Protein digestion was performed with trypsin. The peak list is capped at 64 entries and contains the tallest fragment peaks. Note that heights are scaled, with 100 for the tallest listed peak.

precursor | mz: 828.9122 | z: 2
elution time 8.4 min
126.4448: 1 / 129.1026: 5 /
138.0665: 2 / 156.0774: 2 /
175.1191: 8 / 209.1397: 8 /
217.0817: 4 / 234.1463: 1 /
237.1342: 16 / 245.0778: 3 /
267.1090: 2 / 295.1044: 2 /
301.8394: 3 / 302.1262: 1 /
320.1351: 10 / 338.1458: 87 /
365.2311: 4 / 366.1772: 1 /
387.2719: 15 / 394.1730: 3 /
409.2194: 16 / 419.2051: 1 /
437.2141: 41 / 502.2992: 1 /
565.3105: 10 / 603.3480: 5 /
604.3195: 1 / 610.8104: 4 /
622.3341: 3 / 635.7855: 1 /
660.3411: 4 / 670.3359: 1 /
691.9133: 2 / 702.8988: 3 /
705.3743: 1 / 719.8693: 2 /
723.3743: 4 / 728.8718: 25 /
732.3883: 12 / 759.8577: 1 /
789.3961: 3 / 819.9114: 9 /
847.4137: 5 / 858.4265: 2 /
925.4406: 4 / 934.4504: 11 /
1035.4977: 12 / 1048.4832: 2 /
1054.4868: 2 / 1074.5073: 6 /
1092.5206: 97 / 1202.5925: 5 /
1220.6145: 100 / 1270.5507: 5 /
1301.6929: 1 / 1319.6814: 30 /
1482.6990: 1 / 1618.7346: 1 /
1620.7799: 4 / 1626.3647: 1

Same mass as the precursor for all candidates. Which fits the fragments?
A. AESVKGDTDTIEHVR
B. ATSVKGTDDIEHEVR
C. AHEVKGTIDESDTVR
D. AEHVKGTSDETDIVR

Choose D, AEHVKGTSDETDIVR. Matched b and y ions stand at 3 for A, 2 for B, 14 for C and 24 for D.

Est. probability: 0.99
Fragment matches: y1 175.1191, int(HV-CO) 209.1397, int(TD) 217.0817, int(HV) 237.1342, int(DE) 245.0778, int(EH) 267.1090, b3-H2O 320.1351, b3 338.1458, int(HVK) 365.2311, int(EHV) 366.1772, y3 387.2719, a4 409.2194, b4-H2O 419.2051, b4 437.2141, y4 502.2992, b5 565.3105, y5 603.3480, b6-H2O 604.3195, y11++ 610.8104, b6 622.3341, b12++ 635.7855, y12++ 660.3411, b7-H2O 705.3743, y13-H2O++ 719.8693, b7 723.3743, y13++ 728.8718, y6 732.3883, p-H2O++ 819.9114, y7 847.4137, b9 925.4406, y8 934.4504, y9 1035.4977, b10 1054.4868, y10-H2O 1074.5073, y10 1092.5206, y11-H2O 1202.5925, y11 1220.6145, b12 1270.5507, y12 1319.6814, b14 1482.6990